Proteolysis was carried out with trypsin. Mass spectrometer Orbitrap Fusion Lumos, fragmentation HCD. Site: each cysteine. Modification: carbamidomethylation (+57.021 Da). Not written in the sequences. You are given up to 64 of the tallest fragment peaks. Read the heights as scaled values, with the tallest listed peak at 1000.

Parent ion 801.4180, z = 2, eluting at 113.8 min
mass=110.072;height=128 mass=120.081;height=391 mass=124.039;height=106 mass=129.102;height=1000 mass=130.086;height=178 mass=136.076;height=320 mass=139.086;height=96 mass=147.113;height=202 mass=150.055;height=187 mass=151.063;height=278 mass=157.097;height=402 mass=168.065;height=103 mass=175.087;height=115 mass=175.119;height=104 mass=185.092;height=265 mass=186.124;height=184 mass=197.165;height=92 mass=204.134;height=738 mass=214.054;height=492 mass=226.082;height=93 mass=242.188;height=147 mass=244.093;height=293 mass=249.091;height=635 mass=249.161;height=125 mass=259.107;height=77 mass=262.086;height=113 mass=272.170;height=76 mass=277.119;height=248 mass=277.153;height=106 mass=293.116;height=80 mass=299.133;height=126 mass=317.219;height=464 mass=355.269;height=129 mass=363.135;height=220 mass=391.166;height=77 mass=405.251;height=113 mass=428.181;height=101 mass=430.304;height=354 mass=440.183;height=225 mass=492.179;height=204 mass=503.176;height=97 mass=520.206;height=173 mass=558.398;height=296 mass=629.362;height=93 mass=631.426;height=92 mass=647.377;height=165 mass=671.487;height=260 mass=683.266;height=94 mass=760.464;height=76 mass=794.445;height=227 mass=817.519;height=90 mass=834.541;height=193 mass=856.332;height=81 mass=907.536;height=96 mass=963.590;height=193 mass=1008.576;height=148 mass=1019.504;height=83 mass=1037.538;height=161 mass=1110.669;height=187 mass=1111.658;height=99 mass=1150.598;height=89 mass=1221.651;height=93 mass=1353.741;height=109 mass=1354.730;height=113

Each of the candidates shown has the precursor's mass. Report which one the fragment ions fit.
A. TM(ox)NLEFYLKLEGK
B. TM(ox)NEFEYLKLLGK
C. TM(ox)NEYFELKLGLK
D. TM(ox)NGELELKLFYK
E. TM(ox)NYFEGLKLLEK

B. Series b and y, matched ions: 5 for A, 13 for B, 10 for C, 4 for D and 4 for E.

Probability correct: 99%
Peak assignments:
y1-18 129.102
y2 204.134
b2 249.091
y3 317.219
Imm-F 120.081
y4 430.304
Imm-Y 136.076
y5 558.398
b2-64 185.092
y6 671.487
FEY internal 440.183
b3 363.135
b4 492.179
y1 147.113
y7 834.541
y8 963.590
y9 1110.669
y2-18 186.124
y1-17 130.086
NEFE internal 520.206
LKL internal 355.269
b3-64 299.133
YLK internal 405.251
y11 1353.741
b4-64 428.181
y7-17 817.519